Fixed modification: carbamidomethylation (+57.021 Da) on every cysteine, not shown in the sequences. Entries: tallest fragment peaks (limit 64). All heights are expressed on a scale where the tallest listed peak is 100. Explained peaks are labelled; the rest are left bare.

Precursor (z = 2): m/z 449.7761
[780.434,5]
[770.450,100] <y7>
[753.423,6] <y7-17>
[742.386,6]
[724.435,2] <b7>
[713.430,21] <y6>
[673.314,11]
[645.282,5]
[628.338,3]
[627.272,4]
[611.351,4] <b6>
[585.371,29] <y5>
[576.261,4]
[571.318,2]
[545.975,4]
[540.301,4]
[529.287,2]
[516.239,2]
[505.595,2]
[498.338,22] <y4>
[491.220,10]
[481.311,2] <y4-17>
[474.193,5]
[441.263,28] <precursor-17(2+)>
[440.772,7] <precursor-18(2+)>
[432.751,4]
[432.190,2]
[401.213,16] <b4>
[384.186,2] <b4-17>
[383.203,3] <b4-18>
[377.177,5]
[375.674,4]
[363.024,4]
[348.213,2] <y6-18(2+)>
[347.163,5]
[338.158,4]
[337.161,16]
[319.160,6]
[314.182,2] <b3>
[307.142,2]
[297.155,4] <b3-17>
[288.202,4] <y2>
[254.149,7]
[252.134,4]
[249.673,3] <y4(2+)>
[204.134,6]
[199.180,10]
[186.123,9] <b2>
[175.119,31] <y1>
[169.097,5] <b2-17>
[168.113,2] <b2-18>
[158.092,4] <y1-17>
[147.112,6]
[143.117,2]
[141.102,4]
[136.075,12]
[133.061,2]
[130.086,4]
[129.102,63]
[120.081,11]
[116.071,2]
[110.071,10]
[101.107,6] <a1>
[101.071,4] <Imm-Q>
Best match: KGQSPLLR (high, 99%)
Theoretical neutral mass: 897.5396 Da
Mass error: -2.2 ppm
Explained intensity: 55%
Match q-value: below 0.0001
Neutral mass: 897.538 Da
Stretches of unproven order: P5-L6

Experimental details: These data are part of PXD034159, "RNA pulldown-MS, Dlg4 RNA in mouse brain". Derived from Mus musculus. Sample details: material: brain lysate; extract: RNA pulldown eluate (biotin elution). enzyme=trypsin. The spectra were recorded on Q Exactive HF.